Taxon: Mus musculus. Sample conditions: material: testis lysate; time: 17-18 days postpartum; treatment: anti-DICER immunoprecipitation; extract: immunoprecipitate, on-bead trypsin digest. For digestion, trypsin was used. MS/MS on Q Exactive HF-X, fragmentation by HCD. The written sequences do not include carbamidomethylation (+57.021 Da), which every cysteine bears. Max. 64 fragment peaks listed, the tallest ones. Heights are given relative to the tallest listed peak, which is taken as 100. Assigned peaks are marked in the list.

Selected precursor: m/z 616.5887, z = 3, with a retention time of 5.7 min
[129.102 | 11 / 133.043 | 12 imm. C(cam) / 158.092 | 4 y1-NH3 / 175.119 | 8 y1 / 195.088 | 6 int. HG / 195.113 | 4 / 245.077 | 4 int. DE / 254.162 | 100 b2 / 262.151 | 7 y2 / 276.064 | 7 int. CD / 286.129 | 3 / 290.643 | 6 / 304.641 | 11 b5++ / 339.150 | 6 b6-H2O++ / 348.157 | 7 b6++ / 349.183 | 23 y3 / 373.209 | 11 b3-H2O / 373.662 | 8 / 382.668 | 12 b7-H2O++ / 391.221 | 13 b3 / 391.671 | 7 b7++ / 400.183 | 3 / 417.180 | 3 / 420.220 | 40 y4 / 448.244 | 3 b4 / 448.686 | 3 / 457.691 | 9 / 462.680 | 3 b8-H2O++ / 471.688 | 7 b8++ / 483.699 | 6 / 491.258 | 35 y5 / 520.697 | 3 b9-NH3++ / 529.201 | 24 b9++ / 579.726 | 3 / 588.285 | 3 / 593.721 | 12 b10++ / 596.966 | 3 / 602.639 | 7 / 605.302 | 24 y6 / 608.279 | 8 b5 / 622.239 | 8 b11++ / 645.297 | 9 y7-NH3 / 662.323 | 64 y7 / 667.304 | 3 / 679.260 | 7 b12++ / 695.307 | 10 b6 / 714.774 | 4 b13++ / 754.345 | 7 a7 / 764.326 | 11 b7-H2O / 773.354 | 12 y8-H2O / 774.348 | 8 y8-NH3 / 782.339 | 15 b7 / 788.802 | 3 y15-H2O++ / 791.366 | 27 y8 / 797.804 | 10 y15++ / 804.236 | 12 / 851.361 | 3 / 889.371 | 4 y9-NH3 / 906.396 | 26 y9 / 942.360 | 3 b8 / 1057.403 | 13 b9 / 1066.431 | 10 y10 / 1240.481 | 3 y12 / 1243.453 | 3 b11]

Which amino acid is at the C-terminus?
It is arginine (R).

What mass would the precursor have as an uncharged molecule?
Computed: 1846.744 Da. Method: (m/z − 1.00728) × 3.

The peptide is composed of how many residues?
It contains 17 residues.

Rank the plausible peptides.
RPHGCSSCDEGNAASSR (0.99)

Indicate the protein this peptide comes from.
E3 ubiquitin-protein ligase TRIM71 (Trim71, Q1PSW8), residues 182 to 198.